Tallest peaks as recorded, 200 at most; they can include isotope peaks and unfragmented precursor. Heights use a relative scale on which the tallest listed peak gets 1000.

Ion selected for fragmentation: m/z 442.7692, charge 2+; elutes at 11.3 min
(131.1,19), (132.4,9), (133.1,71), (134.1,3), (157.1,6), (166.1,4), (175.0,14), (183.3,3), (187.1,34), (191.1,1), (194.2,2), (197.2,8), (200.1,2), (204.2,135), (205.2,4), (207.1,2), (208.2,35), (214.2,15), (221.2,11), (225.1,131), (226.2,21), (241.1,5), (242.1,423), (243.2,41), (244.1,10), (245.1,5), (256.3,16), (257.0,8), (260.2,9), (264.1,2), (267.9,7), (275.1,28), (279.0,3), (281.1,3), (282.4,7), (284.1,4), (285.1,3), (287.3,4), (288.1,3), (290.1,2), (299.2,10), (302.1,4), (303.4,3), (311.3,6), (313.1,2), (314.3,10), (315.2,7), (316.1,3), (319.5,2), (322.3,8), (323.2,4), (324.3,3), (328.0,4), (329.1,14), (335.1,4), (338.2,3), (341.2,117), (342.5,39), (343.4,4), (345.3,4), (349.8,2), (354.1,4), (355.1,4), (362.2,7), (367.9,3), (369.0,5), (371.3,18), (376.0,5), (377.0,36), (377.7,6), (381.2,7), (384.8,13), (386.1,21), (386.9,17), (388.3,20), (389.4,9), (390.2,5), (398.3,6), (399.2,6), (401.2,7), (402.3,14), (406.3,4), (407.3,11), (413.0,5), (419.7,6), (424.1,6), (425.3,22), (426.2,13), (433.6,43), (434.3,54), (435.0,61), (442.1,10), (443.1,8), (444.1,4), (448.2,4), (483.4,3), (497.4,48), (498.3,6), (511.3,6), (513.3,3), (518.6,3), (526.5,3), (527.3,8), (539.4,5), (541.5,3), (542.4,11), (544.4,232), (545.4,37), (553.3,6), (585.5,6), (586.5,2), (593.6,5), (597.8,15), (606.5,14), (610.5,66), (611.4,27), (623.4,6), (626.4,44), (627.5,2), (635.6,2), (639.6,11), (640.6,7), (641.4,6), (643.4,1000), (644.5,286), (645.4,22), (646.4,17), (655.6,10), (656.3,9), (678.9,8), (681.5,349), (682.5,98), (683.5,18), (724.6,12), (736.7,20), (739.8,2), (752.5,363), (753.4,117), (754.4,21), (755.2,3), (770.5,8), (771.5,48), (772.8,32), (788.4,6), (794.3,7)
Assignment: IQLAANVR (about even) or KIVTGNPR (less likely) or QILAANVR (less likely)
Precursor neutral mass: 883.524 Da
Marked peaks for the first candidate: 643.4 (y6), 242.1 (b2), 644.5 (y6 iso1), 225.1 (b2-NH3), 771.5 (y7), 497.4 (b5), 626.4 (y6-NH3), 498.3 (b5 iso1), 627.5 (y6-NH3 iso1)

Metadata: Proteins were cut into peptides with trypsin. Instrument for these spectra: LTQ Orbitrap Elite. The fragment scans are low resolution (about ±0.5 m/z).